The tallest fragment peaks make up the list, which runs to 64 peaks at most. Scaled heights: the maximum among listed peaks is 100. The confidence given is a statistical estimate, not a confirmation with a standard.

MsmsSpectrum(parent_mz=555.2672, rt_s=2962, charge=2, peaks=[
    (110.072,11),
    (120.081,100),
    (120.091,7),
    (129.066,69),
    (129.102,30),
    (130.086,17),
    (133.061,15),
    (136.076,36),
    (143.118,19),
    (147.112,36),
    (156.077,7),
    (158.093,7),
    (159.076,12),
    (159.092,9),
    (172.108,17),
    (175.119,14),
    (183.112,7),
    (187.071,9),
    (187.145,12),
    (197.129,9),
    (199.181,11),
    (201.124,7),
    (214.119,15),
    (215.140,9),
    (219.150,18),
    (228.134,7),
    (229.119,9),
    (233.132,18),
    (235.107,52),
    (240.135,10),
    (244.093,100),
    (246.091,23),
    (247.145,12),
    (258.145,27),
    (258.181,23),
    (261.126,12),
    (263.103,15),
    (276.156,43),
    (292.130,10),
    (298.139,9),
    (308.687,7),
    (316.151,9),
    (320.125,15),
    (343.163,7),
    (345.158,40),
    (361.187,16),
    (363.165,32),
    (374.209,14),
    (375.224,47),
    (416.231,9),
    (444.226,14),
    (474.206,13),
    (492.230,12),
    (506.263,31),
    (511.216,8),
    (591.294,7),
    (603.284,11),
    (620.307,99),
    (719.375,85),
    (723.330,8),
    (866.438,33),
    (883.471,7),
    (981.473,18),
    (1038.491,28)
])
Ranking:
* AGDFVNMVEK - 0.99
Molecular formula: C48H76N12O16S
Cleavages seen: 9 of 9
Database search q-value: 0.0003
Organism: Homo sapiens
Order not shown by the fragments: none
Matched peaks:
y1: 147.112
y2: 276.156
y3: 375.224
y4: 506.263
y5: 620.307
y6: 719.375
y7: 866.438
y8: 981.473
y9: 1038.491
b2: 129.066
b3: 244.093
y1-H2O: 129.102
y1-NH3: 130.086
y2-H2O: 258.145
y5-NH3: 603.284
internal VE-CO: 201.124
internal VN: 214.119
internal FV-CO: 219.150
internal VE: 229.119
internal DF-CO: 235.107
internal NM: 246.091
internal FV: 247.145
internal DF: 263.103
internal GDF: 320.125
internal VNM: 345.158
internal FVN: 361.187
internal VNMV: 444.226
internal FVNM: 492.230
imm(F): 120.081

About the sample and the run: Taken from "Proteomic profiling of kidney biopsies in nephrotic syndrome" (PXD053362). The specimen is from Homo sapiens. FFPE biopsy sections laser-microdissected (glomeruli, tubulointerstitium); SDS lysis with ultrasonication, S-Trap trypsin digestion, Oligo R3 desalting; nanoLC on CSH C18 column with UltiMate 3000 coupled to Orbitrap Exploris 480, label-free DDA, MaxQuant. Experimental condition: material: laser-microdissected kidney biopsy tissue (FFPE); clinical group: idiopathic nephrotic syndrome. Proteins were proteolysed with trypsin. Instrument: Orbitrap Exploris 480; fragmentation: HCD.